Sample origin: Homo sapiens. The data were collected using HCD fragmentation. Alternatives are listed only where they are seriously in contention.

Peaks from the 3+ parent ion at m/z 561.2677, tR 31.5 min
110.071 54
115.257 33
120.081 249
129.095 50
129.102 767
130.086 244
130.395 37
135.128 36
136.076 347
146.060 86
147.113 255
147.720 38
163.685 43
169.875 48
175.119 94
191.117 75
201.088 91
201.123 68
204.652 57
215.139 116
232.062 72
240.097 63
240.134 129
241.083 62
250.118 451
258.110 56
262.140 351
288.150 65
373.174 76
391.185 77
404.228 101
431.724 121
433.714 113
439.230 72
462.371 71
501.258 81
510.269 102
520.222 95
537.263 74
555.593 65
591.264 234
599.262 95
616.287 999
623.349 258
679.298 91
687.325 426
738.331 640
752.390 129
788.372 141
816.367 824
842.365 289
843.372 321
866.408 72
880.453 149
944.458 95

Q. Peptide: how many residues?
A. Its length is 14 residues.

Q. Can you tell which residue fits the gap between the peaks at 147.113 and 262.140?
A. Gap 115.027: aspartate (D), residue mass 115.027.

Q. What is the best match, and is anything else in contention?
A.
#1 RMVNDAEKFAEEDK 99%

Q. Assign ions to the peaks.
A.
616.287	b5
816.367	b7
129.102	y1-H2O
738.331	y6
687.325	b6
262.140	y2
147.113	y1
120.081	imm. F
130.086	y1-NH3
591.264	y5
788.372	a7
433.714	y7 2+
520.222	y4
599.262	b5-NH3
944.458	b8
201.088	int. AE
501.258	b4
391.185	y3
373.174	y3-H2O
537.263	b9-H2O 2+
288.150	b2
555.593	p-NH3 3+

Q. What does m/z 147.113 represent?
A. m/z 147.113 = y1; the last residue (K), charge 1+.

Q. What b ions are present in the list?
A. b2, b4, b5, b6, b7 and b8.

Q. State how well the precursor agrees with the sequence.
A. The deviation from the calculated m/z of 561.2665 is +2.1 ppm.

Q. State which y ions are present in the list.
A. y1, y2, y3, y4, y5, y6 and y7.